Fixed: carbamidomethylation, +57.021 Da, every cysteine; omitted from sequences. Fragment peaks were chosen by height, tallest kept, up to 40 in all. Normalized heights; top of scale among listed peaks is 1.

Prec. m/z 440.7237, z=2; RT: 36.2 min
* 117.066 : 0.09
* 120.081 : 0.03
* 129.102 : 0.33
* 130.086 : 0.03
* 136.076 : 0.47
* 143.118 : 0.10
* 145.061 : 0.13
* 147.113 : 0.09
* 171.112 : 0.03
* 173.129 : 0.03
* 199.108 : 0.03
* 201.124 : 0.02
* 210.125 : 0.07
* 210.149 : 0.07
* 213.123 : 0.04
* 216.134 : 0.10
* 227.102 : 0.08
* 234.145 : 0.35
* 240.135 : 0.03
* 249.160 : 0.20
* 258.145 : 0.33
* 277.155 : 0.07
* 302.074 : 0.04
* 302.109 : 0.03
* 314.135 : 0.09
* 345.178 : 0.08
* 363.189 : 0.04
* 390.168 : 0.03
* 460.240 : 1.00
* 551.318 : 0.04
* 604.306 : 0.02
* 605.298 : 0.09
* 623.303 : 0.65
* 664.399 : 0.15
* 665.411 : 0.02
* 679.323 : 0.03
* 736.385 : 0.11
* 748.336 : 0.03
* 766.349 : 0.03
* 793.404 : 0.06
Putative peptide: SGLYPESK
Estimated confidence: very high, 99%
Mods: none
Calculated mass: 879.4338 Da
Mass error: -1.1 ppm
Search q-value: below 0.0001
Protein match: Carbamoyl phosphate synthase large chain (carB, A0A3S6QSZ7)
Species: Liquorilactobacillus hordei
Measured neutral mass: 879.433 Da
Stretches of unproven order: none
Annotated peaks: y(4) at 460.240 | y(5) at 623.303 | imm. Y at 136.076 | y(2) at 234.145 | y(1)-H2O at 129.102 | b(3) at 258.145 | internal LY-CO at 249.160 | b(2) at 145.061 | y(6) at 736.385 | internal GL-CO at 143.118 | y(2)-H2O at 216.134 | y(5)-H2O at 605.298 | y(1) at 147.113 | internal PES at 314.135 | a(2) at 117.066 | internal PE at 227.102 | y(3)-H2O at 345.178 | internal LY at 277.155 | y(7) at 793.404 | y(3) at 363.189 | internal YPE at 390.168 | internal PE-CO at 199.108 | y(1)-NH3 at 130.086 | b(3)-H2O at 240.135 | internal GL at 171.112

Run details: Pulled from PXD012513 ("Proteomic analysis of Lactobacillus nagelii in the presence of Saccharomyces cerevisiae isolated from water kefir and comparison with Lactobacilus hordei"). Sample conditions: organism: Liquorilactobacillus hordei; strain: TMW 1.1822; material: whole culture cells; treatment: none (single culture); time: 10 hour; medium: water kefir medium. Cleavage enzyme: trypsin. Acquisition: HCD on Q Exactive HF.